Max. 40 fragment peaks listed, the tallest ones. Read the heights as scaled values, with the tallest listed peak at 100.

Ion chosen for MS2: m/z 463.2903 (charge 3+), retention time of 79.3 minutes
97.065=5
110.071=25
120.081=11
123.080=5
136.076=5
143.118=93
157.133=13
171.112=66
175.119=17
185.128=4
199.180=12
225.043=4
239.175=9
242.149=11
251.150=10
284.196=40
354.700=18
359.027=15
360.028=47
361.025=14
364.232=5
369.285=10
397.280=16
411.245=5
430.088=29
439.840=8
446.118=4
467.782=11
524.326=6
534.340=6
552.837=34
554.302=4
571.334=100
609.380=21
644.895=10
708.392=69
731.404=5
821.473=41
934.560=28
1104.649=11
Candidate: VALGILLHPWLR
Confidence: 99%
Modifications: none | Molecular formula: C68H110N18O13 | Calculated monoisotopic mass: 1386.8500 Da | Precursor mass error: -0.7 ppm | Matched intensity: 76% | Bonds covered: 9 of 11 | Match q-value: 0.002 | Organism: Mus musculus | Neutral mass: 1386.849 Da
Fragment annotation: y4 = 571.334, a2 = 143.118, y5 = 708.392, b2 = 171.112, y6 = 821.473, b3 = 284.196, y9^2+ = 552.837, y7 = 934.560, immonium H = 110.071, y10^2+ = 609.380, y5^2+ = 354.700, y1 = 175.119, internal-LGIL = 397.280, internal-AL-CO = 157.133, internal-ALG = 242.149, y7^2+ = 467.782, y11^2+ = 644.895, internal-LH = 251.150, y8^2+ = 524.326, y6^2+ = 411.245, internal-LLH = 364.232, y4-NH3 = 554.302, internal-AL = 185.128

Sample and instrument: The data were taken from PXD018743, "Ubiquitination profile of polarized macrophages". The sample was prepared from Mus musculus. The sample: material: macrophages; treatment: vehicle (PBS); extract: K-ε-GG ubiquitin remnant peptide enrichment. Proteolysis was carried out with trypsin. The spectra come from Q Exactive, and fragmentation was by HCD.